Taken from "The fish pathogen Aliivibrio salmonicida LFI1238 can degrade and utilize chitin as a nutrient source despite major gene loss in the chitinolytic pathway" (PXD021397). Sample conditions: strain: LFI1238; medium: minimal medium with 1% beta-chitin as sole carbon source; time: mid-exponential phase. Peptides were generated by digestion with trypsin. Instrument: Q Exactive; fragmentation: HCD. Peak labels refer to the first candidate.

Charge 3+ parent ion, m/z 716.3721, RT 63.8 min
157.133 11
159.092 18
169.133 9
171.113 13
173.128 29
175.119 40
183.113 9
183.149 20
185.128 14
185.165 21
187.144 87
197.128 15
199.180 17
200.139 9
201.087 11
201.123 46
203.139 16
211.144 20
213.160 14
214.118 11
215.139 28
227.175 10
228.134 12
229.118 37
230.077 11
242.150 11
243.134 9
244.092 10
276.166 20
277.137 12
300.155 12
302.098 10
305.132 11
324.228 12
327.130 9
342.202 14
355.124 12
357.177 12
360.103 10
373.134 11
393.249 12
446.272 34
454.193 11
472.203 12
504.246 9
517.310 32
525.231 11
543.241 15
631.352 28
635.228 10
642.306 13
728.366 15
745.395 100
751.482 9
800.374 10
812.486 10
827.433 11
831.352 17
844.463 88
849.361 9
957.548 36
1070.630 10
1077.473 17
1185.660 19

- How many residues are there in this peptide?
  It has 20 residues.

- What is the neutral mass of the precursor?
  2146.094 Da [(m/z − 1.00728) × 3].

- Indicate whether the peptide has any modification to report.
  Yes, this peptide has deamidation on N3.

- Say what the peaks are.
  int(AI-CO) at 157.133, int(GI) at 171.113, y1 at 175.119, int(AI) at 185.128, int(LV-CO) at 185.165, a2 at 187.144, b2-H2O at 197.128, int(IL-CO) at 199.180, int(IN[Deamidated]-CO) at 201.123, int(LV) at 213.160, int(VN) at 214.118, b2 at 215.139, int(IL) at 227.175, int(IN[Deamidated]) at 229.118, int(GAI) at 242.150, y2 at 276.166, int(AID) at 300.155, int(IDI) at 342.202, int(GAID) at 357.177, int(N[Deamidated]DE) at 360.103, y4 at 446.272, y5 at 517.310, y6 at 631.352, y7-NH3 at 728.366, y7 at 745.395, y8-NH3 at 827.433, b8-H2O at 831.352, y8 at 844.463, b8 at 849.361, y9 at 957.548, y10 at 1070.630, b10 at 1077.473, y11 at 1185.660

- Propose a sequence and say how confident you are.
    TIN[Deamidated]DEFGAIDILVNNAGITR: 90%

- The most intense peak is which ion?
  The peak at m/z 745.395 is assigned to y7, which represents the last 7 residues (NNAGITR), charge 1+.

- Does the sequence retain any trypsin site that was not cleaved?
  No site was missed.

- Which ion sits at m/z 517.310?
  That peak, m/z 517.310, is y5: the last 5 residues (AGITR), charge 1+.